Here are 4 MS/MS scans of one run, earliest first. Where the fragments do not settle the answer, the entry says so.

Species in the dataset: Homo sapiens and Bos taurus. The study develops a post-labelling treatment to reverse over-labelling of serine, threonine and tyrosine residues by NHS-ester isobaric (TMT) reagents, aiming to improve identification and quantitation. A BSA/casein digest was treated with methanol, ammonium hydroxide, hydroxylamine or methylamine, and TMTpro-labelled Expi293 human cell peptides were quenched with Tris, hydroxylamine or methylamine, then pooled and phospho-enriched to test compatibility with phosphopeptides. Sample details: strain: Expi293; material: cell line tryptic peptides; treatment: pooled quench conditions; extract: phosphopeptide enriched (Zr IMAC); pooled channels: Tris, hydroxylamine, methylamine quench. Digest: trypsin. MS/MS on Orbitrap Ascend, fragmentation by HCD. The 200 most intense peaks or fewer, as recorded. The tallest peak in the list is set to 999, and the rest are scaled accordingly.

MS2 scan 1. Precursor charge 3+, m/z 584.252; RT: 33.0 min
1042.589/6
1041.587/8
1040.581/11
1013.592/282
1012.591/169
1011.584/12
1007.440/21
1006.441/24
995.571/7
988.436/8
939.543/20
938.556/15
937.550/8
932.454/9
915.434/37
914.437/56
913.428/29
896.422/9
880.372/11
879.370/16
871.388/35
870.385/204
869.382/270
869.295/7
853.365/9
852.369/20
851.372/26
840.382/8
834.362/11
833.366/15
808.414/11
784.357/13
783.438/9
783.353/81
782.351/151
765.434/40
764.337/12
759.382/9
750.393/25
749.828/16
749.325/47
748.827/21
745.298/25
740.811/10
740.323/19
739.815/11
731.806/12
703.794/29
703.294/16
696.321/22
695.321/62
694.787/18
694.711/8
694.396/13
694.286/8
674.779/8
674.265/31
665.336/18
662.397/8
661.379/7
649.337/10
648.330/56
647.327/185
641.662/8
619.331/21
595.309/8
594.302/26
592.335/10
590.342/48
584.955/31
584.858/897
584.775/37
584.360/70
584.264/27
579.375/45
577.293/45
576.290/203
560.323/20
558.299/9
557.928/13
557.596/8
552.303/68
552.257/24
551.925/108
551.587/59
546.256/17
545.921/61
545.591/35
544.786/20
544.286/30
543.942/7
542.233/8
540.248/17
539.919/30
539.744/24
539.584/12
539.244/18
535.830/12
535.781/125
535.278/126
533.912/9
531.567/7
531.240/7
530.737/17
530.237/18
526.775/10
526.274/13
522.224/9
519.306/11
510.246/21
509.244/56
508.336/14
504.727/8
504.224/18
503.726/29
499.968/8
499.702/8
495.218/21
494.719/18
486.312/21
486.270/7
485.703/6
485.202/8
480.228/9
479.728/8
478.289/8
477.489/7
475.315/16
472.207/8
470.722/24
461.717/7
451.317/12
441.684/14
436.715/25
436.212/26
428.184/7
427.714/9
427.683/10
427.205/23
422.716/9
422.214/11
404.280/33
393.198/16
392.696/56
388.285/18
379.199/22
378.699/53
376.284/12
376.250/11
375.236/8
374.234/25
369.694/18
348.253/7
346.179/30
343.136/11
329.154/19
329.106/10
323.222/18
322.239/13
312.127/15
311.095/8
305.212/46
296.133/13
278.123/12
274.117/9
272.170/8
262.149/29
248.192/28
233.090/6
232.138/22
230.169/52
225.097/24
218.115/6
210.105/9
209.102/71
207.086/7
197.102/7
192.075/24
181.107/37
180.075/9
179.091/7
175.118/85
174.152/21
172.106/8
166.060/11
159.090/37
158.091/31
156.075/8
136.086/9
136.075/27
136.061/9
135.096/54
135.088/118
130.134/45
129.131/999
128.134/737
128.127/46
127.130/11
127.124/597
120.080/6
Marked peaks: 175.12: y(1), 232.14: y(2), 346.18: y(3), 509.24: y(4), 695.32: y(5), 782.35: y(6), 869.38: y(7), 1006.44: y(8), 503.73: y(8)^2, 539.24: y(9)^2, 472.21: b(1), 674.27: b(3), 745.30: b(4), 441.68: b(5)^2, 485.20: b(6)^2, 703.29: b(9)^2, 158.09: y(1)-17, 329.15: y(3)-17, 764.34: y(6)-18, 851.37: y(7)-18, 988.44: y(8)-18, 494.72: y(8)-18^2, 495.22: y(8)-17^2, 530.24: y(9)-18^2, 576.29: b(3)-98, 647.33: b(4)-98, 392.70: b(5)-98^2, 436.21: b(6)-98^2, 479.73: b(7)-98^2, 694.29: b(9)-18^2, 551.59: precursor-98^3, 181.11: int AH-28, 197.10: int HS-28, 207.09: int HS-18, 209.10: int AH, 225.10: int HS, 274.12: int SW, 278.12: int AHS-18, 296.13: int AHS, 312.13: int HSS, 136.08: immonium Y, 159.09: immonium W, 305.21: tag ion, 127.12: reporter ion, 127.13: reporter ion, 128.13: reporter ion, 128.13: reporter ion, 129.13: reporter ion, 130.13: reporter ion, 210.11: int AH isotope, 393.20: b(5)-98^2 isotope, 436.72: b(6)-98^2 isotope, 480.23: b(7)-98^2 isotope, 485.70: b(6)^2 isotope, 504.22: y(8)^2 isotope, 504.73: y(8)^2 2nd isotope, 510.25: y(4) isotope, 530.74: y(9)-18^2 isotope, 531.24: y(9)-18^2 2nd isotope, 551.93: precursor-98^3 isotope, 552.26: precursor-98^3 2nd isotope, 577.29: b(3)-98 isotope, 648.33: b(4)-98 isotope, 649.34: b(4)-98 2nd isotope, 696.32: y(5) isotope, 783.35: y(6) isotope, 784.36: y(6) 2nd isotope, 852.37: y(7)-18 isotope, 853.37: y(7)-18 2nd isotope, 870.39: y(7) isotope, 871.39: y(7) 2nd isotope, 1007.44: y(8) isotope
Top hit: [+304.2071]-S[+79.9663]SDAHSSWYNGR
Confidence: moderate
Also possible: [+304.2071]-SS[+79.9663]DAHSSWYNGR [very weak]
Positional isomers that this scan does not fully resolve.
From protein: RNA-binding motif protein, X-linked 2 (RBMX2, Q9Y388)

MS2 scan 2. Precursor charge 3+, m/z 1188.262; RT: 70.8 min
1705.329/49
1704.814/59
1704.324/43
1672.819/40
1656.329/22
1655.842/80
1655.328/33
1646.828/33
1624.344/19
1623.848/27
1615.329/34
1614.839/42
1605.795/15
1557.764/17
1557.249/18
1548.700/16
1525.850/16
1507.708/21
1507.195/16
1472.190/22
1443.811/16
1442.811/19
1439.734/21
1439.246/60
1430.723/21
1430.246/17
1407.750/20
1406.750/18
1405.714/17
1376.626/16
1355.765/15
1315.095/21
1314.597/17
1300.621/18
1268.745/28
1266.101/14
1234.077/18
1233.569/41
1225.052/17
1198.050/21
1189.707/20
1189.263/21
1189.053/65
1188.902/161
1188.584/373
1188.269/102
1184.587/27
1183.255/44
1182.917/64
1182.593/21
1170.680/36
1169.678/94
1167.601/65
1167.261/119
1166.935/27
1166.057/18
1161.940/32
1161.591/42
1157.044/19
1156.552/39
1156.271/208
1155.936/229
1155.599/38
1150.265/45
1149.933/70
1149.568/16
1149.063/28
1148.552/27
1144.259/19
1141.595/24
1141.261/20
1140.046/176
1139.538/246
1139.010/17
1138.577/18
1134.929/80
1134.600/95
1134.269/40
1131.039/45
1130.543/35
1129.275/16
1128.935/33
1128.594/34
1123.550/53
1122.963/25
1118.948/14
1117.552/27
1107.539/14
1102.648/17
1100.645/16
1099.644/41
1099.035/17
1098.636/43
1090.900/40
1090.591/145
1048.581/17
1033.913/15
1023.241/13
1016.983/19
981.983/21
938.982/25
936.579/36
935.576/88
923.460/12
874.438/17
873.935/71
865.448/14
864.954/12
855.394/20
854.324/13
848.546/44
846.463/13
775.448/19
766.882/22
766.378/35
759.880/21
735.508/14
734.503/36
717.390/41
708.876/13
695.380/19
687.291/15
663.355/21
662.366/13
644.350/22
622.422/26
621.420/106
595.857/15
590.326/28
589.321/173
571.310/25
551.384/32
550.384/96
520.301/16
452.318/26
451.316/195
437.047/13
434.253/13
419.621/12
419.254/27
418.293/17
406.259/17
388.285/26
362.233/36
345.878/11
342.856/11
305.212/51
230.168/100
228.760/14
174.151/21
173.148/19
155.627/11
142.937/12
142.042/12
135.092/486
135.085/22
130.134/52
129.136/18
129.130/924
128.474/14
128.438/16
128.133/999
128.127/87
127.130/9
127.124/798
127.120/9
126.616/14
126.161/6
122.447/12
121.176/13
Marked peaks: 451.32: y(1), 550.38: y(2), 621.42: y(3), 734.50: y(4), 848.55: y(5), 935.58: y(6), 1098.64: y(7), 1169.68: y(8), 1268.75: y(9), 1355.77: y(10), 1442.81: y(11), 362.23: b(1), 419.25: b(2), 520.30: b(3), 687.29: b(4), 855.39: b(6), 644.35: b(7)^2, 766.38: b(9)^2, 1314.60: b(19)^2, 1507.20: b(23)^2, 1525.85: y(12)-64, 589.32: b(4)-98, 717.39: b(9)-98^2, 1099.04: b(16)-98^2, 1139.01: b(16)-18^2, 1148.55: b(17)-98^2, 1155.60: precursor-98^3, 1182.59: precursor-17^3, 305.21: tag ion, 127.12: reporter ion, 127.12: reporter ion, 127.13: reporter ion, 128.13: reporter ion, 128.13: reporter ion, 129.13: reporter ion, 129.14: reporter ion, 130.13: reporter ion, 452.32: y(1) isotope, 551.38: y(2) isotope, 590.33: b(4)-98 isotope, 622.42: y(3) isotope, 735.51: y(4) isotope, 766.88: b(9)^2 isotope, 936.58: y(6) isotope, 1099.64: y(7) isotope, 1100.65: y(7) 2nd isotope, 1149.06: b(17)-98^2 isotope, 1149.57: b(17)-98^2 2nd isotope, 1170.68: y(8) isotope, 1182.92: precursor-17^3 isotope, 1183.26: precursor-17^3 2nd isotope, 1315.10: b(19)^2 isotope, 1443.81: y(11) isotope, 1507.71: b(23)^2 isotope
Top hit: [+304.2071]-GGTS[+79.9663]PAK[+304.2071]EDANQEM[+15.9949]SSVAYSNLAVK[+304.2071]
Confidence: very strong
Modified residues: a TMTpro tag on the N-terminus, phosphorylation on S4, a TMTpro tag on K7, oxidation on M14 and a TMTpro tag on K25
Calculated mass: 3561.7844 Da
From protein: Cbp/p300-interacting transactivator 1 (CITED1, Q99966)

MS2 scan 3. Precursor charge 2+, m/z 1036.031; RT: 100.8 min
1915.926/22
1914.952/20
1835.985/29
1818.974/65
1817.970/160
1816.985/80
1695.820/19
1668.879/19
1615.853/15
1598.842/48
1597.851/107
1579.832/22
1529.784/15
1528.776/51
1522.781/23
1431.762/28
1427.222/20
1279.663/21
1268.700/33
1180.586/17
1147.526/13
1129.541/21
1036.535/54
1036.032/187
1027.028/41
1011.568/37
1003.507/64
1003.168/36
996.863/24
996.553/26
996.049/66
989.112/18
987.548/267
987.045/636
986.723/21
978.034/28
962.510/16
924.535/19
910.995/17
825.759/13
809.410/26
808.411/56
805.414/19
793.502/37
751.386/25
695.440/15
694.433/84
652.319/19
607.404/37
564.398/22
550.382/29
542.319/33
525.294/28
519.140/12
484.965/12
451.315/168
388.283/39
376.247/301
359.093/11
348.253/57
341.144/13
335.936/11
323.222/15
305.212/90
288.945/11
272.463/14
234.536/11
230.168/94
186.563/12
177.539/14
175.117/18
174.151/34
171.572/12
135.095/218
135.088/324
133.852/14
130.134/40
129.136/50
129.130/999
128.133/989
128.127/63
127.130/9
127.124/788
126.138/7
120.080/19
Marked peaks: 451.32: y(1), 550.38: y(2), 607.40: y(3), 694.43: y(4), 793.50: y(5), 924.54: y(6), 1011.57: y(7), 1268.70: y(10), 1431.76: y(11), 1695.82: y(13), 376.25: b(1), 1147.53: b(8), 1597.85: y(13)-98, 542.32: b(3)-98, 962.51: b(7)-98, 1180.59: b(9)-98, 1279.66: b(10)-98, 1522.78: b(13)-98, 348.25: a(1), 987.05: precursor-98^2, 1027.03: precursor-18^2, 1036.03: precursor^2, 305.21: tag ion, 127.12: reporter ion, 127.13: reporter ion, 128.13: reporter ion, 128.13: reporter ion, 129.13: reporter ion, 129.14: reporter ion, 130.13: reporter ion, 695.44: y(4) isotope, 987.55: precursor-98^2 isotope, 1036.54: precursor^2 isotope, 1598.84: y(13)-98 isotope
Top hit: [+304.2071]-APS[+79.9663]YSGLSMVSGVK[+304.2071]
Confidence: very strong
Modified residues: a TMTpro tag on the N-terminus, phosphorylation on S3 and a TMTpro tag on K14
Calculated mass: 2070.0718 Da
From protein: Spastin (SPAST, Q9UBP0)

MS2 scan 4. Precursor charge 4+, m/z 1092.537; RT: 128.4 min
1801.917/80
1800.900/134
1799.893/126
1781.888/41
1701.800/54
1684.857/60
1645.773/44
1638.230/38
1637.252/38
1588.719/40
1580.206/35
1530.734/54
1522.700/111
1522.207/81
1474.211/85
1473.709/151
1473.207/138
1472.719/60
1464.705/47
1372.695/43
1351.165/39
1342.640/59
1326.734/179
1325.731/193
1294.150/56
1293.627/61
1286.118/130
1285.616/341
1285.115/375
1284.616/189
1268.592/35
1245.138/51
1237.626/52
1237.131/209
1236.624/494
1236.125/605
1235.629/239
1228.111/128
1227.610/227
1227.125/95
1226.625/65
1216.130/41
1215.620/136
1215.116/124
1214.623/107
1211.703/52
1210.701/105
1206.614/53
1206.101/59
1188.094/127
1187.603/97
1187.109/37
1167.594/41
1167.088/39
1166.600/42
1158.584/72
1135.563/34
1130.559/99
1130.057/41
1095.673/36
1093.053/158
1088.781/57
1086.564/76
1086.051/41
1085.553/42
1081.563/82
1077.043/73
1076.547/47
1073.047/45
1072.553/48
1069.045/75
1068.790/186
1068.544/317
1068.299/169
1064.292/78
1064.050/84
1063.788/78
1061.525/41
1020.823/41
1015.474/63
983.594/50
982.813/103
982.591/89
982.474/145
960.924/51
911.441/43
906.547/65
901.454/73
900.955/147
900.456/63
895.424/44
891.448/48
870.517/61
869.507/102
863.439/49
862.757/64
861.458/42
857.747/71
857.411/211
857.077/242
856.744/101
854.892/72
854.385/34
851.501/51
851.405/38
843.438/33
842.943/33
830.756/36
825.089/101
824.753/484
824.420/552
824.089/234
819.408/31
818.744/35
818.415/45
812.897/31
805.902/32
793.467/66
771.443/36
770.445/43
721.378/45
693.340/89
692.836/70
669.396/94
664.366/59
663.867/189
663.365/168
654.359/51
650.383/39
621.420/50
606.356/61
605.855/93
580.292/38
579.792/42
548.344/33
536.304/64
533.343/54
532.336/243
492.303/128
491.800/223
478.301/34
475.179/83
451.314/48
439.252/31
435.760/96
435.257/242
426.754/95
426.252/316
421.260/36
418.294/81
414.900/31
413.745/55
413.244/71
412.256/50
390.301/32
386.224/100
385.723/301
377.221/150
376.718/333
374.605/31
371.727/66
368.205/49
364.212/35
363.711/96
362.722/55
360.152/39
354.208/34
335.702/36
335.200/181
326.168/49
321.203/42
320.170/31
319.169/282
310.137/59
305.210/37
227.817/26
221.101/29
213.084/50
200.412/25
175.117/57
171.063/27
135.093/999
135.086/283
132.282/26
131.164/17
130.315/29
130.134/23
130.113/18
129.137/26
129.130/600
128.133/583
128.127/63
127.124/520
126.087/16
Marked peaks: 175.12: y(1), 319.17: y(3), 1061.53: y(9), 1158.58: y(10), 579.79: y(10)^2, 692.84: y(12)^2, 854.39: y(14)^2, 1130.06: y(19)^2, 1284.62: y(22)^2, 856.74: y(22)^3, 418.29: b(1), 532.34: b(2), 669.40: b(3), 335.20: b(3)^2, 770.45: b(4), 385.72: b(4)^2, 869.51: b(5), 435.26: b(5)^2, 982.59: b(6), 491.80: b(6)^2, 1095.67: b(7), 548.34: b(7)^2, 1210.70: b(8), 605.86: b(8)^2, 1325.73: b(9), 663.37: b(9)^2, 1684.86: b(12), 842.94: b(12)^2, 1799.89: b(13), 900.46: b(13)^2, 911.44: y(16)-98^2, 1187.11: y(21)-98^2, 1235.63: y(22)-98^2, 1472.72: y(26)-98^2, 376.72: b(4)-18^2, 851.50: b(5)-18, 426.25: b(5)-18^2, 654.36: b(9)-18^2, 1781.89: b(13)-18, 891.45: b(13)-18^2, 390.30: a(1), 213.08: int DP, 310.14: int DPP, 326.17: int PDL, 360.15: int DPF, 439.25: int PDLL, 475.18: int DDPF, 536.30: int PPDLL, 305.21: tag ion, 127.12: reporter ion, 128.13: reporter ion, 128.13: reporter ion, 129.13: reporter ion, 129.14: reporter ion, 130.13: reporter ion, 320.17: y(3) isotope, 335.70: b(3)^2 isotope, 377.22: b(4)-18^2 isotope, 386.22: b(4)^2 isotope, 426.75: b(5)-18^2 isotope, 435.76: b(5)^2 isotope, 492.30: b(6)^2 isotope, 533.34: b(2) isotope, 580.29: y(10)^2 isotope, 606.36: b(8)^2 isotope, 663.87: b(9)^2 isotope, 664.37: b(9)^2 2nd isotope, 693.34: y(12)^2 isotope, 771.44: b(4) isotope, 843.44: b(12)^2 isotope, 857.08: y(22)^3 isotope, 857.41: y(22)^3 2nd isotope, 857.75: y(22)^3 3rd isotope, 870.52: b(5) isotope, 983.59: b(6) isotope, 1130.56: y(19)^2 isotope, 1187.60: y(21)-98^2 isotope, 1188.09: y(21)-98^2 2nd isotope, 1211.70: b(8) isotope, 1236.13: y(22)-98^2 isotope, 1236.62: y(22)-98^2 2nd isotope, 1237.13: y(22)-98^2 3rd isotope, 1285.12: y(22)^2 isotope, 1285.62: y(22)^2 2nd isotope, 1286.12: y(22)^2 3rd isotope, 1326.73: b(9) isotope, 1800.90: b(13) isotope, 1801.92: b(13) 2nd isotope
Top hit: [+304.2071]-INHTVILDDPFDDPPDLLIPDRS[+79.9663]PEPTREQLDSGR
Confidence: very strong
Modified residues: a TMTpro tag on the N-terminus and phosphorylation on S23
Calculated mass: 4366.1443 Da